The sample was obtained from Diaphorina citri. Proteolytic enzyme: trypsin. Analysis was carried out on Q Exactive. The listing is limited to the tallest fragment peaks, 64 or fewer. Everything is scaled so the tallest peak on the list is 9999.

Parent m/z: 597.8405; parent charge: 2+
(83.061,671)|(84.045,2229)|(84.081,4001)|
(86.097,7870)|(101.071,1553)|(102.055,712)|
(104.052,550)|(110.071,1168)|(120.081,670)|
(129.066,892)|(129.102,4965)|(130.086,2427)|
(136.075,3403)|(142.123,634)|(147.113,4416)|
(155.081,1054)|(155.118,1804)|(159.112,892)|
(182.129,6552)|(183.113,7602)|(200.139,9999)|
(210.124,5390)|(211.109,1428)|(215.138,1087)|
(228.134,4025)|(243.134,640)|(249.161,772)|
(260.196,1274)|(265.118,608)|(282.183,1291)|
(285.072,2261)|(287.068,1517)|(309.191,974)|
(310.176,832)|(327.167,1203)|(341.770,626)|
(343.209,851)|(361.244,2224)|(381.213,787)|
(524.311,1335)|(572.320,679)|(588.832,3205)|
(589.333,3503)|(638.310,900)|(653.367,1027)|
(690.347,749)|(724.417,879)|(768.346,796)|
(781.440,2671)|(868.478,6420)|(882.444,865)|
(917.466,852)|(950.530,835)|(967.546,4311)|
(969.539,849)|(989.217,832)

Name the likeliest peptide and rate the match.
QVVSGSLYTIK (0.99)

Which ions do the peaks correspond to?
84.045 -> imm Q-NH3; 84.081 -> imm K-NH3; 86.097 -> imm L/I; 101.071 -> a1+; 129.102 -> y1-H2O+; 130.086 -> y1-NH3+; 136.075 -> imm Y; 147.113 -> y1+; 200.139 -> a2+; 210.124 -> b2-H2O+; 211.109 -> b2-NH3+; 215.138 -> TI internal; 228.134 -> b2+; 260.196 -> y2+; 265.118 -> YT internal; 309.191 -> b3-H2O+; 310.176 -> b3-NH3+; 361.244 -> y3+; 524.311 -> y4+; 588.832 -> precursor-H2O++; 589.333 -> precursor-NH3++; 653.367 -> b7-H2O+; 724.417 -> y6+; 781.440 -> y7+; 868.478 -> y8+; 917.466 -> b9-H2O+; 950.530 -> y9-NH3+; 967.546 -> y9+

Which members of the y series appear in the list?
y1, y2, y3, y4, y6, y7, y8 and y9.

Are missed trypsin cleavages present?
No missed sites.

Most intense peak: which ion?
The peak at m/z 200.139 is assigned to a2+, which represents the first 2 residues (QV), charge 1+, minus CO.